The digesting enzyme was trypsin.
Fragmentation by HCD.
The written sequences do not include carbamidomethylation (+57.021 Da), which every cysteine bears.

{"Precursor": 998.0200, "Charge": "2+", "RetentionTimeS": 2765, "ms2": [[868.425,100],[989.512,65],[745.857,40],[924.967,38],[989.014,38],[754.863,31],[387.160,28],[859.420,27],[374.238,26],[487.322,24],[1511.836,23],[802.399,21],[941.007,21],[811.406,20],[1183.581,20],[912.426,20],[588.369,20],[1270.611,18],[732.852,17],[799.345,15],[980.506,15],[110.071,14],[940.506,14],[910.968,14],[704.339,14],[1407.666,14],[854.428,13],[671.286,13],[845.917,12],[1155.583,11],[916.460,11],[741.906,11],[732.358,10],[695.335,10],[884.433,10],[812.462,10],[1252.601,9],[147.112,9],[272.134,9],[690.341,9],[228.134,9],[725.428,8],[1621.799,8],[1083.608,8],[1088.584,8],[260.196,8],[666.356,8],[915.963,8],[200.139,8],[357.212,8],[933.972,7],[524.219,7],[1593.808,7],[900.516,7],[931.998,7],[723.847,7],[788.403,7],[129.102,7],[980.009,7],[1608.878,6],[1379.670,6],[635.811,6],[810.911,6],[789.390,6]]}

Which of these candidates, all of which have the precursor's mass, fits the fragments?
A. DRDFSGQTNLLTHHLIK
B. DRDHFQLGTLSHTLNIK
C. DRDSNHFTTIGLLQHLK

B
Series b and y, matched ions: 8 for A, 26 for B and 8 for C.

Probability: 99%
Peak annotations: b15^2 (868.425), parent-17^2 (989.512), b13-18^2 (745.857), b16^2 (924.967), parent-18^2 (989.014), b13^2 (754.863), b3 (387.160), b15-18^2 (859.420), y3 (374.238), y4 (487.322), b14-18^2 (802.399), y16^2 M+1 (941.007), b14^2 (811.406), b10 (1183.581), b7 (912.426), y5 (588.369), b11 (1270.611), b6 (799.345), Imm-H (110.071), y16^2 (940.506), b12^2 (704.339), b12 (1407.666), b5 (671.286), a10 (1155.583), b16-17^2 (916.460), b12-18^2 (695.335), a7 (884.433), y7 (812.462), b11-18 (1252.601), y1 (147.112), b2 (272.134), internal LN (228.134), y6 (725.428), b14 (1621.799), y10 (1083.608), y2 (260.196), b16-18^2 (915.963), internal LN-28 (200.139), y3-17 (357.212), b4 (524.219), a14 (1593.808), y16-17^2 (931.998), y1-18 (129.102), y14 (1608.878), a12 (1379.670), b11^2 (635.811)